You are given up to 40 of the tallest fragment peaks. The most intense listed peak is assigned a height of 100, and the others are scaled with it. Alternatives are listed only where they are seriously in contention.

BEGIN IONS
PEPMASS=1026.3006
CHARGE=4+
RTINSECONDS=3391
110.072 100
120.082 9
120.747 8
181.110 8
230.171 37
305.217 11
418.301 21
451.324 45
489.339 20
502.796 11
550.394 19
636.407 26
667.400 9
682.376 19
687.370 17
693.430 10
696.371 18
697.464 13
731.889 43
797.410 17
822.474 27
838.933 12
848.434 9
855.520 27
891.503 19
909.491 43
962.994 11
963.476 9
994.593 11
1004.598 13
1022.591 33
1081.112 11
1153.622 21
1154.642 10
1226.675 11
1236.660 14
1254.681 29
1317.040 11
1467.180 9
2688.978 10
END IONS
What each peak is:
110.072: immonium H
120.082: immonium F
305.217: intact tag
418.301: b1
451.324: y1
489.339: b2
550.394: y2
636.407: b3
687.370: b10-18^2+
693.430: b4
696.371: b10^2+
697.464: y3
731.889: b11^2+
797.410: b12^2+
822.474: b5
838.933: b13-18^2+
855.520: y5
891.503: b6-18
909.491: b6
962.994: b15-18^2+
994.593: a7
1004.598: b7-18
1022.591: b7
1153.622: b8
1226.675: y8
1236.660: b9-18
1254.681: b9
Candidate: (tmtpro)-LAFGESLMTHAMTFTAVSEK(tmtpro)DNQEGTFVK(tmtpro)
Confidence: 99%
PTMs: a TMTpro tag on the N-terminus, a TMTpro tag on K20 and a TMTpro tag on K29; Molecular formula: C164[13C]21H292N38[15N]6O55S2; Explained intensity: 80%; Bond coverage: 17 of 28; Species: Mus musculus; Residues whose order the peaks leave open: T13-D21, N22-E24, G25-T26

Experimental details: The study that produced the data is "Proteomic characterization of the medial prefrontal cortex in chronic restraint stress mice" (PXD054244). The sample was sourced from Mus musculus. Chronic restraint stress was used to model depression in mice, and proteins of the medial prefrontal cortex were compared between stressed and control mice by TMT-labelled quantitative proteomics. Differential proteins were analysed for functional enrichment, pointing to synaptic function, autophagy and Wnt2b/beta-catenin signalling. Experimental condition: material: medial prefrontal cortex. Digested with trypsin. Instrument: Orbitrap Fusion Lumos.